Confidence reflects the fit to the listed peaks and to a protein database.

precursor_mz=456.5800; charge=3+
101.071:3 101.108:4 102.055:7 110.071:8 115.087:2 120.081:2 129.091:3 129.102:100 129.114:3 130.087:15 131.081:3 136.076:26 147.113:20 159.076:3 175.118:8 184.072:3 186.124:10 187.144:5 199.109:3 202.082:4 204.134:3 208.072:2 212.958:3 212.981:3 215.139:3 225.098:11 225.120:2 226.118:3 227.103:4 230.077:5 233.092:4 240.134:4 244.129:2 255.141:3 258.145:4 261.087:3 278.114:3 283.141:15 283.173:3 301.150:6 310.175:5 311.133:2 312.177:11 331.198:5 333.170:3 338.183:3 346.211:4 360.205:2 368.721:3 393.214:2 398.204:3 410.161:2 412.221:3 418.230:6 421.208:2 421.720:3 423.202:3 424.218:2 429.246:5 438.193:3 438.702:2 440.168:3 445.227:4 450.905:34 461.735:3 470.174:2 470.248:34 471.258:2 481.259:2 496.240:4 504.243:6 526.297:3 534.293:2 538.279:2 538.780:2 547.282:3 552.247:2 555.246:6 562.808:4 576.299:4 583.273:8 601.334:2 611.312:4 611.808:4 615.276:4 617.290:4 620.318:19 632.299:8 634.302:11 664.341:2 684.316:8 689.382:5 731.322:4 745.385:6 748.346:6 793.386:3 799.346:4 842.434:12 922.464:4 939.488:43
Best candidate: KN[Deamidated]GKPPLQNNEK
Chance of being right: 99%
Next best: -
PTMs: deamidation on N2 | Precursor error: -1.7 ppm | Bond coverage: 9 of 11 | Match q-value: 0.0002 | Protein match: ATP binding cassette subfamily D member 3 (ABCD3, A0A3Q1LG95) | Measured neutral mass: 1366.718 Da | Stretches of unproven order: N9-E11
Annotation:
y1 147.113
y4 504.243
y5 632.299
y6 745.385
y7 842.434
y7²⁺ 421.720
y8 939.488
y8²⁺ 470.248
y9²⁺ 534.293
y10²⁺ 562.808
y11²⁺ 620.318
b2 244.129
b3 301.150
b4 429.246
b5 526.297
b6²⁺ 312.177
b7²⁺ 368.721
b11²⁺ 611.312
y1-H2O 129.102
y1-NH3 130.087
y2-H2O 258.145
y5-NH3 615.276
y8-NH3 922.464
y8-NH3²⁺ 461.735
y11-NH3²⁺ 611.808
b2-H2O 226.118
b2-NH3 227.103
b3-H2O 283.141
b4-NH3 412.221
b5-NH3²⁺ 255.141
b7-NH3²⁺ 360.205
b9-NH3²⁺ 481.259
b10-NH3²⁺ 538.279
a1 101.108
p-NH3³⁺ 450.905
internal-GK 186.124
internal-GKP 283.173
internal-N[Deamidated]GKP 398.204
internal-PPLQNN 664.341
immonium Q 101.071
immonium E 102.055
b10-NH3²⁺ isotope 538.780

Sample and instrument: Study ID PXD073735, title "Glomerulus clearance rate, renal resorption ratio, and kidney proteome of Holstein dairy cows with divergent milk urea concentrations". The sample comes from Bos taurus. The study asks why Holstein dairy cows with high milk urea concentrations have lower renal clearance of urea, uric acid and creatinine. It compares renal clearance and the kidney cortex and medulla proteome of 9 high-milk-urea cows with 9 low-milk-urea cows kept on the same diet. Sample details: strain: German Holstein; material: kidney cortex and medulla; medium: total mixed ration, 15% crude protein. Protease used: trypsin. Analysis was carried out on Q Exactive HF.